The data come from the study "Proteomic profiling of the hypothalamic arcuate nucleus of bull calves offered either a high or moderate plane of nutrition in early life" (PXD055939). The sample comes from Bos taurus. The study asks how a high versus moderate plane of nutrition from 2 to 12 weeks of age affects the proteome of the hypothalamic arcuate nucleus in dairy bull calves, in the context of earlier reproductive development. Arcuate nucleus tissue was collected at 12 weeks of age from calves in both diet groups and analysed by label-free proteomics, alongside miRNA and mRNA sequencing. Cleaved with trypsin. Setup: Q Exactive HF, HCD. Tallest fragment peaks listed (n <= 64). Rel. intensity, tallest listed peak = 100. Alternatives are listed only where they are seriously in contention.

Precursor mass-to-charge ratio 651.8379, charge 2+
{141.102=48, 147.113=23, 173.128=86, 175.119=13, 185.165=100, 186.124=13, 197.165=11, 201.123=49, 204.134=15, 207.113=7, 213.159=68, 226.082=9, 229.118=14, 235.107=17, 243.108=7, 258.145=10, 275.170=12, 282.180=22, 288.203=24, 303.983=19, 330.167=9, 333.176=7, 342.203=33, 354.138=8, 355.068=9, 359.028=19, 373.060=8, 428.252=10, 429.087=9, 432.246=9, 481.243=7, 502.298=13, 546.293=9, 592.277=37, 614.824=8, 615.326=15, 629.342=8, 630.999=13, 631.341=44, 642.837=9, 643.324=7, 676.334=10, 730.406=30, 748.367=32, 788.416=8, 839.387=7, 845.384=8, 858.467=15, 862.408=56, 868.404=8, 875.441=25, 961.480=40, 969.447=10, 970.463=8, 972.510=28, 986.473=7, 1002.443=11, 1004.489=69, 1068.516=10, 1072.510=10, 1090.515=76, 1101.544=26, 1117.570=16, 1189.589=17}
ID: IVEVNGVC[Carbamidomethyl]VEGK
Assignment confidence: high
Lower-ranked matches: none found
Modified residues: carbamidomethylation on C8; Calculated mass: 1301.6649 Da; Intensity explained: 45%; Cleavages seen: 10 of 11; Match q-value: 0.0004
Peak identities:
{141.102=48 = unassigned, 147.113=23 = y1, 173.128=86 = unassigned, 175.119=13 = unassigned, 185.165=100 = a2, 186.124=13 = y2-H2O, 197.165=11 = unassigned, 201.123=49 = internal-VE-CO, 204.134=15 = y2, 207.113=7 = unassigned, 213.159=68 = b2, 226.082=9 = unassigned, 229.118=14 = internal-VE, 235.107=17 = unassigned, 243.108=7 = unassigned, 258.145=10 = unassigned, 275.170=12 = unassigned, 282.180=22 = unassigned, 288.203=24 = unassigned, 303.983=19 = unassigned, 330.167=9 = unassigned, 333.176=7 = y3, 342.203=33 = b3, 354.138=8 = unassigned, 355.068=9 = unassigned, 359.028=19 = unassigned, 373.060=8 = unassigned, 428.252=10 = unassigned, 429.087=9 = unassigned, 432.246=9 = y4, 481.243=7 = y9(2+), 502.298=13 = unassigned, 546.293=9 = unassigned, 592.277=37 = y5, 614.824=8 = unassigned, 615.326=15 = unassigned, 629.342=8 = unassigned, 630.999=13 = unassigned, 631.341=44 = unassigned, 642.837=9 = precursor-H2O(2+), 643.324=7 = precursor-NH3(2+), 676.334=10 = unassigned, 730.406=30 = unassigned, 748.367=32 = y7, 788.416=8 = unassigned, 839.387=7 = unassigned, 845.384=8 = y8-NH3, 858.467=15 = unassigned, 862.408=56 = y8, 868.404=8 = unassigned, 875.441=25 = unassigned, 961.480=40 = y9, 969.447=10 = unassigned, 970.463=8 = unassigned, 972.510=28 = unassigned, 986.473=7 = unassigned, 1002.443=11 = unassigned, 1004.489=69 = unassigned, 1068.516=10 = unassigned, 1072.510=10 = y10-H2O, 1090.515=76 = y10, 1101.544=26 = unassigned, 1117.570=16 = unassigned, 1189.589=17 = y11}